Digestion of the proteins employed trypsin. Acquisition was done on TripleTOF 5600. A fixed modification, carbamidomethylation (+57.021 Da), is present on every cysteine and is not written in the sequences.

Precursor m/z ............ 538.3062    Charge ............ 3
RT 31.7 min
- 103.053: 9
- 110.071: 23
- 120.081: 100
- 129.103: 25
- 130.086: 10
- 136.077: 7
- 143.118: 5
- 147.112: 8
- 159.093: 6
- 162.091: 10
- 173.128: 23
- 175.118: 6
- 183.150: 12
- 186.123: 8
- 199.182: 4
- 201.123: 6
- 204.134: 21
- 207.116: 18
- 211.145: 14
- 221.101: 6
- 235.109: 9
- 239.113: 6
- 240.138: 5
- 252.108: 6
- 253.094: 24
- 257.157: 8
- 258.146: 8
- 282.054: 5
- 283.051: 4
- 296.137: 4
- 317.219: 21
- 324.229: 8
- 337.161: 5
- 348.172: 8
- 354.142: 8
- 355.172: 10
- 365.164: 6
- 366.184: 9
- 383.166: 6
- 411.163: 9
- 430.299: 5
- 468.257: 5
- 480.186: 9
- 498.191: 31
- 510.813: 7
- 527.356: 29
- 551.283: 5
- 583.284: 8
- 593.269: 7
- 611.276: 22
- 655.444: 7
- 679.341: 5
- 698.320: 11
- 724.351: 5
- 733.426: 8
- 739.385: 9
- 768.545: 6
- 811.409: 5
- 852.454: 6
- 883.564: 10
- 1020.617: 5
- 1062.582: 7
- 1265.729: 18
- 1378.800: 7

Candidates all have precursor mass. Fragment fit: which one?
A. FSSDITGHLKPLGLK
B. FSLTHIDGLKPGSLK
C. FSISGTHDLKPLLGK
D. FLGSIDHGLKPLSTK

Answer: C, FSISGTHDLKPLLGK. The number of matched b and y ions is 9 for A, 5 for B, 14 for C and 2 for D.

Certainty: 0.99
Fragment assignments: {"110.071": "imm. H", "120.081": "imm. F", "129.103": "y1-H2O", "130.086": "y1-NH3", "147.112": "y1", "173.128": "int SI-CO", "183.150": "int PL-CO", "186.123": "y2-H2O", "201.123": "int SI", "204.134": "y2", "207.116": "a2", "211.145": "int PL", "235.109": "b2", "239.113": "int TH", "253.094": "int HD", "258.146": "int ISG", "296.137": "int GTH", "317.219": "y3", "324.229": "int PLL", "354.142": "int THD", "383.166": "int SGTH", "411.163": "int GTHD", "430.299": "y4", "510.813": "y9²⁺", "527.356": "y5", "655.444": "y6", "733.426": "y14²⁺", "768.545": "y7", "883.564": "y8", "1020.617": "y9", "1265.729": "y12", "1378.800": "y13"}